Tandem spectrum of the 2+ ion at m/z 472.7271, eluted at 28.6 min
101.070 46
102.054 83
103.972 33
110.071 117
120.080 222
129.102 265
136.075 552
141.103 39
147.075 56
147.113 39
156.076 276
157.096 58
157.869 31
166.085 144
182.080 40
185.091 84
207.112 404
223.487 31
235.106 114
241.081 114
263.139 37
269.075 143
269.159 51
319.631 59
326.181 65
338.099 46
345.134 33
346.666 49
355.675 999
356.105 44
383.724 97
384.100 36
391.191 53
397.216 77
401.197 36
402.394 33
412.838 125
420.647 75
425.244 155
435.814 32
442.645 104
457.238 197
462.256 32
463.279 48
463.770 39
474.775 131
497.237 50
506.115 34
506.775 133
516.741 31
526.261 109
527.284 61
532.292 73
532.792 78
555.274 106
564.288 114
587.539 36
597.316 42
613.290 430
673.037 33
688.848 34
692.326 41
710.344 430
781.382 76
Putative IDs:
- YAPSEAGLH - 99%
PTMs: none
Formula: C42H61N11O14
Calculated monoisotopic mass: 943.4399 Da
Intensity explained: 56%
Protein match: Filamin-A (FLNA, P21333)
Position in protein: 1832-1840
Interpreted peaks:
  156.08 y1 +H
  269.16 y2 +L
  326.18 y3 +G
  397.22 y4 +A
  526.26 y5 +E
  613.29 y6 +S
  710.34 y7 +P
  355.68 y7^2
  781.38 y8 +A
  391.19 y8^2
  235.11 b2 +YA
  692.33 y7-H2O
  346.67 y7-H2O^2
  207.11 a2
  157.10 PS-CO internal
  185.09 PS internal
  555.27 PSEAGL internal
  102.05 immonium E
  110.07 immonium H
  136.08 immonium Y

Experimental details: The sample comes from Homo sapiens. Fragmentation = HCD.